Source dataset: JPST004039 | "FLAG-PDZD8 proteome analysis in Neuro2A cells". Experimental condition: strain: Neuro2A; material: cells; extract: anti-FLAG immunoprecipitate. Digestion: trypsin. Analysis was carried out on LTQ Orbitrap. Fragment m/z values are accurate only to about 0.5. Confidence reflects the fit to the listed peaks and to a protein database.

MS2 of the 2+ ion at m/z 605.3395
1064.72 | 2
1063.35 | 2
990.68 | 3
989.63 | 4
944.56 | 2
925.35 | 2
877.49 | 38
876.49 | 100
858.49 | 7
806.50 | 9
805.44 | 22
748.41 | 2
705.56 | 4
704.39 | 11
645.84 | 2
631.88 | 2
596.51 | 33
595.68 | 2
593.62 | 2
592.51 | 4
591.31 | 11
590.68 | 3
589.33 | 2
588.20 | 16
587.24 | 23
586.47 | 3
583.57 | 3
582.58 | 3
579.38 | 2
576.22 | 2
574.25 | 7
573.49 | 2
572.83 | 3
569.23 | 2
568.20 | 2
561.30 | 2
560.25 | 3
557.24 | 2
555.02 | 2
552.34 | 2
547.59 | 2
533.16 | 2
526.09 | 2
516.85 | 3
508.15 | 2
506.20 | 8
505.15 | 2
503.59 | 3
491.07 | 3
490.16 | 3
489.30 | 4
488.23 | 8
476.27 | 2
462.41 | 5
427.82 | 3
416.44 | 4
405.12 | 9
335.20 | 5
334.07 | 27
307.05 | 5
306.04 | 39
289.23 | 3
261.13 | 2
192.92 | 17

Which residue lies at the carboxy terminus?
Residue: lysine (K).

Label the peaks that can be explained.
mz,ion
462.41,y4+
591.31,y5+ +E
704.39,y6+ +L
805.44,y7+ +T
876.49,y8+ +A
989.63,y9+ +L
334.07,b2+ +(cam)-YL
405.12,b3+ +A
506.20,b4+ +T
748.41,b6+ +LE
574.25,y5-NH3+
858.49,y8-H2O+
488.23,b4-H2O+
944.56,b8-H2O+
306.04,a2+
596.51,prec-H2O++
592.51,y5+ iso1
705.56,y6+ iso1
806.50,y7+ iso1
877.49,y8+ iso1
990.68,y9+ iso1

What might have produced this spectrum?
(cam)-YLATLETLTK - 0.85 or other - 0.15

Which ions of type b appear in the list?
b2, b3, b4 and b6.

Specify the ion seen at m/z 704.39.
The ion y6+ accounts for m/z 704.39: the last 6 residues (LETLTK), charge 1+.

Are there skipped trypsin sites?
There are none.

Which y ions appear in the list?
y4, y5, y6, y7, y8 and y9.